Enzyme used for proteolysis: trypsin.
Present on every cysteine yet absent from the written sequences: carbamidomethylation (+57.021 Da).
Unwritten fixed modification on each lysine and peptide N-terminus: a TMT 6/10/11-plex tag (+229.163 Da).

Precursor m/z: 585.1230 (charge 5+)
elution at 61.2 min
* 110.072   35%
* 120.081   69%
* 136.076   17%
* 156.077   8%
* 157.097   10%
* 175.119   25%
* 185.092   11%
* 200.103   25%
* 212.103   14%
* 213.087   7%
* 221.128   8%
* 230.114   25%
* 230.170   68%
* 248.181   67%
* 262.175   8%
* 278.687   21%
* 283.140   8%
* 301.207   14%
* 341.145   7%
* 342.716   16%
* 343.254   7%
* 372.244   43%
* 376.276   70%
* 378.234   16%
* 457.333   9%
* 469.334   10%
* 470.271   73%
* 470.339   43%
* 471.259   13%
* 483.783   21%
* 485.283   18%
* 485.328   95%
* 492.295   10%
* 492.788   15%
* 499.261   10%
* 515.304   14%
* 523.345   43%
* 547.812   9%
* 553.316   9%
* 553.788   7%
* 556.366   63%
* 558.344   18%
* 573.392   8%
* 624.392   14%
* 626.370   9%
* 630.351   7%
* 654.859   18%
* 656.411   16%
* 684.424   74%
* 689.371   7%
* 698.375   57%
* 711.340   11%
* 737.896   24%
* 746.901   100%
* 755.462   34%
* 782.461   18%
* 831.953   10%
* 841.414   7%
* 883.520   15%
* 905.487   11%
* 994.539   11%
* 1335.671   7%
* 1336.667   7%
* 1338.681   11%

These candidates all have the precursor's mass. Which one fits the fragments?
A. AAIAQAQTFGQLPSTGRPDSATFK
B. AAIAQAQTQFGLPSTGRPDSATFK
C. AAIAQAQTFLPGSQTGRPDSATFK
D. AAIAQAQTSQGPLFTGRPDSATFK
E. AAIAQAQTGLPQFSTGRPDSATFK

The answer is B. b and y ion matches: 16 for A, 18 for B, 14 for C, 14 for D and 15 for E.

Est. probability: 99%
Peak identities: 120.081 F immonium, 157.097 int PS-CO, 185.092 int PS, 200.103 int AQ, 212.103 int QT-H2O, 213.087 int PD, 230.114 int QT, 230.170 intact tag, 262.175 y2++, 301.207 b1, 372.244 b2, 376.276 y1, 457.333 a3, 485.328 b3, 499.261 int PSTGR, 523.345 y2, 556.366 b4, 624.392 y3, 654.859 y10++, 684.424 b5, 689.371 y11-H2O++, 698.375 y11++, 737.896 y12-H2O++, 746.901 y12++, 755.462 b6, 782.461 y5, 831.953 y14++, 883.520 b7, 905.487 y15++, 994.539 y7